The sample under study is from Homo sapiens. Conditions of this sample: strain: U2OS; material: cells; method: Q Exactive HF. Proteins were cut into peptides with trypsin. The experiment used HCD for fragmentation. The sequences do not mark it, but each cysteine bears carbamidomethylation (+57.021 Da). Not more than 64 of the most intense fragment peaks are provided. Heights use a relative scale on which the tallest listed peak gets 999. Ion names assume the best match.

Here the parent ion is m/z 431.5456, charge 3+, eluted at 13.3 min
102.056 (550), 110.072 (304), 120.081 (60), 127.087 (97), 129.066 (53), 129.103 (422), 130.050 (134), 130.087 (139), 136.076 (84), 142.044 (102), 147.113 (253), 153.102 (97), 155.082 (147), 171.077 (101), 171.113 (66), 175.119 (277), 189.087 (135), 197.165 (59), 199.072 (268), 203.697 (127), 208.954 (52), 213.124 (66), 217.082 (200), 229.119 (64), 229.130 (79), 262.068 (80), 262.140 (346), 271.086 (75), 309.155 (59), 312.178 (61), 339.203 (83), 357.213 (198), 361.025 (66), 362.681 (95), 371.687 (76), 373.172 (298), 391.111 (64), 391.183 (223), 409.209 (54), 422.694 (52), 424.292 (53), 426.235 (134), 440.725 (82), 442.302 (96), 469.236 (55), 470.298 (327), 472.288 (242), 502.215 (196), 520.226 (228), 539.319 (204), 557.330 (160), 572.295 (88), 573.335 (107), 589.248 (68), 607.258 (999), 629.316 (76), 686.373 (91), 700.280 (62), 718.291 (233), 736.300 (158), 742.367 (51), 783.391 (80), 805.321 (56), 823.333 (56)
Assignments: 147.113 y1, 262.140 y2, 391.183 y3, 520.226 y4, 607.258 y5, 736.300 y6, 823.333 y7, 357.213 b3, 470.298 b4, 557.330 b5, 686.373 b6, 129.103 y1-18, 130.087 y1-17, 373.172 y3-18, 502.215 y4-18, 589.248 y5-18, 718.291 y6-18, 805.321 y7-18, 339.203 b3-18, 539.319 b5-18, 442.302 a4, 189.087 int. SE-28, 199.072 int. SE-18, 217.082 int. SE, 229.119 int. VE, 102.056 E immonium
Peptide call: KVELSESEEDK
Est. probability: 0.99
Alternative assignments: none found
Theoretical neutral mass: 1291.6143 Da
Matched intensity: 63%
Species: Homo sapiens
Order not fixed by the main ion series: K1-E3